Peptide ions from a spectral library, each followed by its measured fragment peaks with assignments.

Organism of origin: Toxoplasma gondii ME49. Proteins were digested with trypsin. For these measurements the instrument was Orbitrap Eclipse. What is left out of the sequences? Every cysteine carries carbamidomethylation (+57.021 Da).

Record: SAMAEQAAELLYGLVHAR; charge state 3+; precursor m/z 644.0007
120.081:11
131.081:29 [a2+]
136.075:24 [Imm-Y]
159.076:18 [b2+]
159.090:7
175.090:15 [int(AM-CO)]
175.118:10 [y1+]
181.523:17
201.087:18 [int(AE)]
203.085:8 [int(AM)]
240.098:10
245.096:15
246.158:11 [y2+]
290.117:23 [b3+]
311.135:10 [int(AEQ-H2O)]
314.172:7 [int(AEL)]
329.147:10 [int(AEQ)]
361.151:8 [b4+]
383.216:20 [y3+]
385.210:8 [int(AAEL)]
400.186:9 [int(AEQA)]
482.284:20 [y4+]
530.213:9
595.377:10
600.250:10 [b6-H2O+]
652.390:68 [y6+]
711.890:9 [y13-H2O++]
767.911:8
785.926:15
815.454:100 [y7+]
821.445:18
835.431:9
886.971:11
928.538:62 [y8+]
1041.621:25 [y9+]
1046.507:10
1170.659:31 [y10+]
1195.833:8
1241.703:41 [y11+]
1312.735:18 [y12+]
Match confidence: 99%